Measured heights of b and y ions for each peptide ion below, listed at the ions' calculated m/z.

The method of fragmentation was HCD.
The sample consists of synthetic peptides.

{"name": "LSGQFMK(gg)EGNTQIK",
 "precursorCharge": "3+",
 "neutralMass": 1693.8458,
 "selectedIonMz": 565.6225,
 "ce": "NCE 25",
 "productMz": [147.113, 201.123, 260.197, 386.203, 388.255, 453.729, 489.303, 516.278, 518.250, 533.272, 581.798, 603.346, 655.332, 660.367, 664.312, 719.361, 747.872, 789.410, 791.388, 906.450, 1031.548, 1162.589, 1309.657],
 "relInt": [100, 250, 40, 50, 30, 10, 60, 220, 20, 50, 180, 60, 260, 320, 60, 80, 549, 360, 999, 20, 140, 80, 40],
 "ann": ["y1", "b2", "y2", "b4", "y3", "b7++", "y4", "y8++", "b8++", "b5", "y9++", "y5", "y10++", "y6", "b6", "y11++", "y12++", "y7", "y13++", "b7", "y8", "y9", "y10"]}

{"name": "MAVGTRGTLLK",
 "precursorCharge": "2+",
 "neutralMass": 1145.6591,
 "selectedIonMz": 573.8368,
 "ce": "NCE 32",
 "productMz": [147.113, 203.085, 260.197, 302.153, 373.281, 387.700, 423.264, 444.242, 472.798, 508.317, 616.324, 774.393, 788.499, 845.520, 887.477, 944.589, 1000.561, 1015.626],
 "relInt": [999, 723, 379, 103, 69, 69, 69, 34, 413, 379, 69, 241, 34, 655, 861, 551, 827, 276],
 "ann": ["y1", "b2", "y2", "b3", "y3", "b8++", "y8++", "b9++", "y9++", "y10++", "b6", "b8", "y7", "y8", "b9", "y9", "b10", "y10"]}

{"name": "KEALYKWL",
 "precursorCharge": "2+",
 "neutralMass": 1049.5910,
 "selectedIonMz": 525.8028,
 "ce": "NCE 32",
 "productMz": [132.102, 258.145, 303.168, 318.181, 329.182, 442.266, 460.255, 605.329, 609.340, 722.424, 733.424, 793.461, 919.504, 922.503],
 "relInt": [317, 268, 49, 756, 146, 341, 634, 658, 244, 73, 999, 317, 171, 268],
 "ann": ["y1", "b2", "b5++", "y2", "b3", "b4", "b7++", "b5", "y4", "y5", "b6", "y6", "b7", "y7"]}

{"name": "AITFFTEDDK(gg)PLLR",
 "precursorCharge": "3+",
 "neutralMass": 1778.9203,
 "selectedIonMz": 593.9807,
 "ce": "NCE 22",
 "productMz": [175.119, 185.128, 249.674, 286.176, 370.742, 485.769, 498.340, 550.291, 600.815, 674.349, 740.478, 747.883, 798.407, 854.949, 970.532, 1200.622],
 "relInt": [20, 160, 20, 60, 10, 10, 120, 20, 60, 250, 20, 210, 999, 10, 30, 30],
 "ann": ["y1", "b2", "y4++", "b3", "y5++", "y7++", "y4", "y8++", "y9++", "y10++", "y5", "y11++", "y12++", "y13++", "y7", "y9"]}

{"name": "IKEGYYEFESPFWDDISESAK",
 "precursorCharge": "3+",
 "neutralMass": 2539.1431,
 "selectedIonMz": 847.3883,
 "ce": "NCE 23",
 "productMz": [147.113, 218.150, 242.186, 305.182, 434.225, 515.748, 521.257, 525.741, 580.269, 591.314, 599.275, 623.785, 634.341, 647.801, 672.311, 691.317, 745.846, 749.368, 754.377, 829.373, 838.885, 864.395, 883.420, 896.399, 953.912, 975.426, 1030.488, 1050.474, 1149.989, 1159.531, 1197.542, 1246.563, 1294.595, 1381.627, 1490.684, 1510.670],
 "relInt": [30, 30, 50, 60, 20, 20, 140, 140, 60, 40, 30, 140, 80, 999, 50, 330, 80, 160, 70, 80, 240, 529, 130, 80, 70, 20, 60, 450, 20, 190, 160, 390, 250, 100, 100, 20],
 "ann": ["y1", "y2", "b2", "y3", "y4", "b8++", "y5", "y9++", "b9++", "b5", "y10++", "b10++", "y6", "y11++", "b11++", "y12++", "b12++", "y7", "b6", "y14++", "b13++", "y8", "b7", "b14++", "b15++", "y16++", "b8", "y9", "y19++", "b9", "y10", "b10", "y11", "y12", "b12", "y13"]}

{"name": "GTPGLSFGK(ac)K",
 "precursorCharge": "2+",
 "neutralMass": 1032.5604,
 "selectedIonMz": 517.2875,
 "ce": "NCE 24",
 "productMz": [159.076, 374.240, 426.235, 438.253, 521.308, 608.340, 721.424, 778.446, 875.499],
 "relInt": [30, 10, 10, 999, 20, 60, 20, 30, 70],
 "ann": ["b2", "y3", "b5", "y8++", "y4", "y5", "y6", "y7", "y8"]}

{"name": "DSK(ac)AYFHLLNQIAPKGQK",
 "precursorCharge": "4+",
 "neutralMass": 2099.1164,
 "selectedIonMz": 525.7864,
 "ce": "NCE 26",
 "productMz": [147.113, 203.066, 279.174, 314.692, 373.172, 435.264, 444.209, 449.602, 492.285, 498.624, 548.827, 552.979, 557.341, 576.658, 605.369, 628.378, 633.360, 662.370, 673.899, 680.338, 741.462, 747.433, 828.965],
 "relInt": [40, 80, 20, 30, 120, 20, 20, 90, 90, 100, 100, 300, 300, 999, 150, 310, 539, 60, 120, 90, 80, 100, 60],
 "ann": ["y1", "b2", "y5++", "y6++", "b3", "y8++", "b4", "y12+++", "y9++", "y13+++", "y10++", "y14+++", "y5", "y15+++", "y11++", "y6", "y16+++", "y17+++", "y12++", "b11++", "y7", "y13++", "y14++"]}